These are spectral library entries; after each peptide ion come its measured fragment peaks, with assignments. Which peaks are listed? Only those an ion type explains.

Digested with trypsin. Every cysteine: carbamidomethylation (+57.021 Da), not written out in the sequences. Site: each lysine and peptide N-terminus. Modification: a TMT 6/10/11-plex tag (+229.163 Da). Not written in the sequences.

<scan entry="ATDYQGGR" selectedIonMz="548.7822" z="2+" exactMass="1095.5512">
<Mz>112.086 136.075 158.091 175.117 215.113 230.169 272.134 273.211 517.279 539.774 580.281 680.342 695.309 780.405 796.353 808.398 865.420 922.450</Mz>
<rel>122 1000 837 539 105 350 57 59 722 93 491 318 101 61 158 174 84 85</rel>
<annotation>"imm(R-NH3)" "imm(Y)" "y1-NH3" "y1" "y2-NH3" "intact tag" "y3-NH3" "a1" "b3" "prec-H2O++" "y5" "b4" "y6" "a5" "y7" "b5" "b6" "b7"</annotation>
</scan>
Reliability: almost certain, 99%

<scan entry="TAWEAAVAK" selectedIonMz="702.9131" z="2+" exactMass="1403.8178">
<Mz>159.089 230.169 331.216 402.259 546.377 588.330 617.412 688.461 693.907 717.375 859.443 958.520 1003.568 1074.614</Mz>
<rel>181 1000 409 237 270 326 370 278 316 459 539 192 267 171</rel>
<annotation>"imm(W)" "intact tag" "b1" "b2" "y3" "b3" "y4" "y5" "prec-H2O++" "b4" "b6" "b7" "y7" "y8"</annotation>
</scan>
Reliability: almost certain, 99%